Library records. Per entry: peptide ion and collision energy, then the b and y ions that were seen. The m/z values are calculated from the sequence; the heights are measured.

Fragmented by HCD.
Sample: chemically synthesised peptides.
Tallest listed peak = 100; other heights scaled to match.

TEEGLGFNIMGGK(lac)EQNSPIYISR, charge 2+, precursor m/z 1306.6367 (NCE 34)
* 175.1190 -> 64 (y1+),
* 231.0975 -> 31 (b2+),
* 262.1510 -> 65 (y2+),
* 375.2350 -> 48 (y3+),
* 417.1616 -> 30 (b4+),
* 538.2984 -> 40 (y4+),
* 748.4352 -> 44 (y6+),
* 835.4672 -> 43 (y7+),
* 949.5101 -> 40 (y8+),
* 1206.6113 -> 42 (y10+),
* 1520.7704 -> 100 (y13+),
* 1651.8108 -> 64 (y14+)

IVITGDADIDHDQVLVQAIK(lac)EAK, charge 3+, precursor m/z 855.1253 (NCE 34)
* 147.1128 -> 12 (y1+),
* 213.1598 -> 100 (b2+),
* 218.1499 -> 14 (y2+),
* 326.2438 -> 9 (b3+),
* 347.1925 -> 12 (y3+),
* 427.2915 -> 5 (b4+),
* 547.3086 -> 40 (y4+),
* 660.3926 -> 14 (y5+),
* 697.3333 -> 5 (b13++),
* 731.4298 -> 20 (y6+),
* 775.9305 -> 11 (y13++),
* 833.4440 -> 4 (y14++),
* 859.4883 -> 25 (y7+),
* 947.4995 -> 6 (y16++),
* 958.5568 -> 26 (y8+),
* 983.0180 -> 13 (y17++),
* 1040.5315 -> 5 (y18++),
* 1069.0422 -> 29 (y19++),
* 1071.6409 -> 28 (y9+),
* 1119.5660 -> 42 (y20++),
* 1170.7092 -> 6 (y10+),
* 1176.1080 -> 32 (y21++),
* 1225.6423 -> 3 (y22++),
* 1298.7678 -> 7 (y11+),
* 1393.6594 -> 10 (b13+),
* 1413.7948 -> 14 (y12+),
* 1492.7278 -> 10 (b14+),
* 1550.8536 -> 12 (y13+),
* 1665.8806 -> 10 (y14+)

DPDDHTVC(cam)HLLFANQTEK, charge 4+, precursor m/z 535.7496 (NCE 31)
* 147.1128 -> 93 (y1+),
* 213.0870 -> 23 (b2+),
* 328.1139 -> 27 (b3+),
* 341.1274 -> 5 (b6++),
* 377.2031 -> 64 (y3+),
* 397.5013 -> 18 (b10+++),
* 419.2087 -> 6 (y7++),
* 475.7507 -> 2 (y8++),
* 487.2502 -> 52 (y12+++),
* 505.2617 -> 26 (y4+),
* 539.2064 -> 92 (b9++),
* 595.7484 -> 100 (b10++),
* 600.8222 -> 3 (y10++),
* 619.3046 -> 59 (y5+),
* 643.3038 -> 42 (y16+++),
* 652.2904 -> 24 (b11++),
* 680.8375 -> 9 (y11++),
* 681.2474 -> 8 (b6+),
* 690.3417 -> 50 (y6+),
* 725.8246 -> 12 (b12++),
* 730.3718 -> 31 (y12++),
* 780.8956 -> 9 (y13++),
* 837.4101 -> 77 (y7+),
* 849.4250 -> 16 (y14++),
* 882.3939 -> 6 (b15++),
* 906.9385 -> 2 (y15++),
* 940.3465 -> 17 (b8+),
* 950.4942 -> 61 (y8+),
* 1063.5782 -> 11 (y9+),
* 1303.5736 -> 4 (b11+)